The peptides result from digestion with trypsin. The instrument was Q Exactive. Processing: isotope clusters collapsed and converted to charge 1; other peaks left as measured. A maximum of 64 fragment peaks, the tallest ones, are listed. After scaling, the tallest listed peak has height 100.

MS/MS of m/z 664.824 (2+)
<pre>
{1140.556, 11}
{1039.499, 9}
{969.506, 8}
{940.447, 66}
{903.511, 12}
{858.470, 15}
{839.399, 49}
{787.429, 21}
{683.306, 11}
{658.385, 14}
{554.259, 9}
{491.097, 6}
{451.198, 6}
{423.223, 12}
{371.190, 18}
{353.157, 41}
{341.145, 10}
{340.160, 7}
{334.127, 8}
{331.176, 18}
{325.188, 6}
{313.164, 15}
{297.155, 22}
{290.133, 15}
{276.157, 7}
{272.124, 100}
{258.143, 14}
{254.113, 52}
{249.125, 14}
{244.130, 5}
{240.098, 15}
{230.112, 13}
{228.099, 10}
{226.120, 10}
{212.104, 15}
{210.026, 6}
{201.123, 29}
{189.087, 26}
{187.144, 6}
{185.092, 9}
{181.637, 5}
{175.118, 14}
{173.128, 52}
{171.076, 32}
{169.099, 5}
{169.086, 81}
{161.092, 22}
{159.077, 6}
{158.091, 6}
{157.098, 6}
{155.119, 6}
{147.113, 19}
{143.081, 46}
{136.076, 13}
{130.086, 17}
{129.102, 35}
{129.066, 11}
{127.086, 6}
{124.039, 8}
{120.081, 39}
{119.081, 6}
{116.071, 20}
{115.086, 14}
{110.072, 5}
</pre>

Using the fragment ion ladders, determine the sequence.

Precursor at m/z 664.824 and 2+, hence neutral mass 1327.633 Da.

Beginning at water plus a proton (19.018), read the y ions from the C-terminus:
y1 147.113: +128.095 = K
y2 276.157: +129.044 = maybe E
y3 423.223: +147.066 = F
y4 554.259: +131.036 = M
y5 683.306: +129.047 = E
y 839.399: +156.093 = a gap consistent with R, or G + V
y 940.447: +101.048 = T
y 1039.499: +99.052 = V
y 1140.556: +101.057 = T
What is left from the last y ion to MH+: 188.08 = a gap consistent with S + T

b ladder (N-terminus first), start = proton (1.007):
b2 189.087: +188.080 = a gap consistent with G + M, or S + T
b3 290.133: +101.046 = T

Partial sequence: <gap 188.080>TVT<gap 156.093>EMF<gap 129.044>K.

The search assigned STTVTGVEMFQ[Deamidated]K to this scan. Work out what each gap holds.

188.080 Da is ST, whose residues add up to 188.080.
156.093 Da is GV, whose residues add up to 156.090.
129.044 Da is Q[Deamidated], whose residues add up to 129.043.
The peptide's calculated mass is 1327.633 Da.

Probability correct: 99%
Labelled peaks: 272.124 is b3-H2O, 940.447 is y8, 839.399 is y7, 120.081 is immonium F, 129.102 is y1-H2O, 171.076 is b2-H2O, 189.087 is b2, 161.092 is a2, 147.113 is y1, 371.190 is b4-H2O, 130.086 is y1-NH3, 290.133 is b3, 258.143 is y2-H2O, 423.223 is y3, 1140.556 is y10, 683.306 is y5, 554.259 is y4, 1039.499 is y9, 276.157 is y2